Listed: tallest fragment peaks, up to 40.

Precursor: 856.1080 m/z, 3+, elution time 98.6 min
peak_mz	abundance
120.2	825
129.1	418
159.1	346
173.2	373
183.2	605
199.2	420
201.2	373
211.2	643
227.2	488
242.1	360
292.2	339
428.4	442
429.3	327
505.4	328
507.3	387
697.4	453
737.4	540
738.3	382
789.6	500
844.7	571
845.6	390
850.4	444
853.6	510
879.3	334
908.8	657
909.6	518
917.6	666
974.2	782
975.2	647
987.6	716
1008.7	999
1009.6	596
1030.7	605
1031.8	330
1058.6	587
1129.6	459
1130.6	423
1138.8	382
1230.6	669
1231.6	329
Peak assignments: 737.4 = y6, 987.6 = y8, 1058.6 = y9, 1129.6 = y10, 1230.6 = y11, 789.6 = y14++, 853.6 = y15++, 917.6 = y16++, 974.2 = y17++, 1030.7 = y18++, 292.2 = b3, 507.3 = b6, 120.2 = imm. F, 1231.6 = y11 iso1
Candidate: SGFSGALLQQSFLTAAHISEQFAR
Est. probability: 99%
Modified residues: none
Chemical formula: C115H176N32O35
Mass error: +1.8 ppm
Intensity explained: 39%
Cleavages seen: 11 of 23
Source protein: Cullin-9 (Cul9, Q80TT8)
Precursor neutral mass: 2565.302 Da

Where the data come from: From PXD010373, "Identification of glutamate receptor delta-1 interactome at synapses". The origin of the sample is Mus musculus. The sample: strain: Swiss; material: brain synaptic membrane fraction; time: postnatal day 15; extract: immunoprecipitation, on-bead tryptic digest. Protease: trypsin. Acquisition details: instrument Orbitrap Fusion Lumos, fragmentation HCD. Fragment tolerance: 0.5 m/z.